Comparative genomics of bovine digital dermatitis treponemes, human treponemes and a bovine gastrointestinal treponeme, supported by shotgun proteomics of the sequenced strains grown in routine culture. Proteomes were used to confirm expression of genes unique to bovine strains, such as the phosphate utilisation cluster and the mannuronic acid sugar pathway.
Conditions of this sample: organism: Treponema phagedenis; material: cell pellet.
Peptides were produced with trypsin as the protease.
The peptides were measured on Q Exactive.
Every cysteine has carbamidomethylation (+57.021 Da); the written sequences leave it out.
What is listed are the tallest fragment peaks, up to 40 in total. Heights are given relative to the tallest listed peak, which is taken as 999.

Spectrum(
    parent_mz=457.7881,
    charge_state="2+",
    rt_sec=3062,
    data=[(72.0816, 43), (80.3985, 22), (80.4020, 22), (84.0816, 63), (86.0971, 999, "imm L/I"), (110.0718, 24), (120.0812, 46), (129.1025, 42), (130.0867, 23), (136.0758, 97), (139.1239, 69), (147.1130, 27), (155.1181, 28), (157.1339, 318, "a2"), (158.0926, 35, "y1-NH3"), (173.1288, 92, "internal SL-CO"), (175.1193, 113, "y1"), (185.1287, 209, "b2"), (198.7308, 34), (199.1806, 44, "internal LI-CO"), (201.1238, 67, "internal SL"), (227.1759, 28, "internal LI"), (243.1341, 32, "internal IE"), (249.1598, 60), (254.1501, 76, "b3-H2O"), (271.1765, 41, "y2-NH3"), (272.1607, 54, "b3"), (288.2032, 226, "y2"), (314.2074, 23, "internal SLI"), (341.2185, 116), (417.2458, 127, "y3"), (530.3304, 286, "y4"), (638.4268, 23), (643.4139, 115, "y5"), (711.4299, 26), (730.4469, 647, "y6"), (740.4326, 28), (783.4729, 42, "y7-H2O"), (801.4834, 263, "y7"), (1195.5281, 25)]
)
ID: LASLIELR
P(correct): 0.99
PTMs: none
Formula: C41H75N11O12
Observed mass: 913.562 Da